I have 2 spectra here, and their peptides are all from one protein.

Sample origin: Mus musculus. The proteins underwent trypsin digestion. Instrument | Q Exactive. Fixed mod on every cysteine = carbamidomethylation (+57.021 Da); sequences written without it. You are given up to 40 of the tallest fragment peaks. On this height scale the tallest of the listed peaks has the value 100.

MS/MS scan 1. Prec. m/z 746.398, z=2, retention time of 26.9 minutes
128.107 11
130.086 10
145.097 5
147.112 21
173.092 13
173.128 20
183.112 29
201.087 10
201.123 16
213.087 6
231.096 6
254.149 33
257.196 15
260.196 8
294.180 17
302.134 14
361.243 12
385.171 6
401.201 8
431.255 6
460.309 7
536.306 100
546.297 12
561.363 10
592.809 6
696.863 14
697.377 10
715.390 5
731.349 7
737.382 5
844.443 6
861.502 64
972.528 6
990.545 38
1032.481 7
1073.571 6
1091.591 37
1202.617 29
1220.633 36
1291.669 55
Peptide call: VTAETEN(+0.98)GKTVTIK - fairly confident
Fragment annotation:
128.107 11 n/a
130.086 10 y1-NH3
145.097 5 internal-TA-CO
147.112 21 y1
173.092 13 internal-TA
173.128 20 a2
183.112 29 b2-H2O
201.087 10 internal-AE
201.123 16 b2
213.087 6 internal-ET-H2O
231.096 6 internal-ET
254.149 33 b3-H2O
257.196 15 n/a
260.196 8 y2
294.180 17 n/a
302.134 14 internal-TAE
361.243 12 y3
385.171 6 n/a
401.201 8 b4
431.255 6 y8++
460.309 7 y4
536.306 100 n/a
546.297 12 y10++
561.363 10 y5
592.809 6 n/a
696.863 14 y13++
697.377 10 n/a
715.390 5 n/a
731.349 7 n/a
737.382 5 n/a
844.443 6 n/a
861.502 64 y8
972.528 6 y9-H2O
990.545 38 y9
1032.481 7 b10
1073.571 6 y10-H2O
1091.591 37 y10
1202.617 29 y11-H2O
1220.633 36 y11
1291.669 55 y12

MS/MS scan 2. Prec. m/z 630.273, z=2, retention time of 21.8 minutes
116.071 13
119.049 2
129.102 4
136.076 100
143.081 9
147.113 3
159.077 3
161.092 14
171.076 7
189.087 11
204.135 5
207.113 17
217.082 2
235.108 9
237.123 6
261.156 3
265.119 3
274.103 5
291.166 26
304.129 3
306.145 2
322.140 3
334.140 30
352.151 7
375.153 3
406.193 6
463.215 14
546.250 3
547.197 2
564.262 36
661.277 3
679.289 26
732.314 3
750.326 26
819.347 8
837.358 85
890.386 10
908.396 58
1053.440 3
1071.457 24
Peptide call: STYASADTGDSGK - confident
Fragment annotation:
116.071 13 n/a
119.049 2 n/a
129.102 4 y1-H2O
136.076 100 imm. Y
143.081 9 n/a
147.113 3 y1
159.077 3 internal-AS
161.092 14 a2
171.076 7 b2-H2O
189.087 11 b2
204.135 5 y2
207.113 17 internal-YA-CO
217.082 2 internal-DT
235.108 9 internal-YA
237.123 6 internal-TY-CO
261.156 3 n/a
265.119 3 internal-TY
274.103 5 internal-SAD
291.166 26 y3
304.129 3 internal-YAS-H2O
306.145 2 n/a
322.140 3 internal-YAS
334.140 30 b3-H2O
352.151 7 b3
375.153 3 internal-SADT
406.193 6 y4
463.215 14 y5
546.250 3 y6-H2O
547.197 2 n/a
564.262 36 y6
661.277 3 y7-H2O
679.289 26 y7
732.314 3 y8-H2O
750.326 26 y8
819.347 8 y9-H2O
837.358 85 y9
890.386 10 y10-H2O
908.396 58 y10
1053.440 3 y11-H2O
1071.457 24 y11

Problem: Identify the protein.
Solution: Myosin-6 (Myh6, Q02566).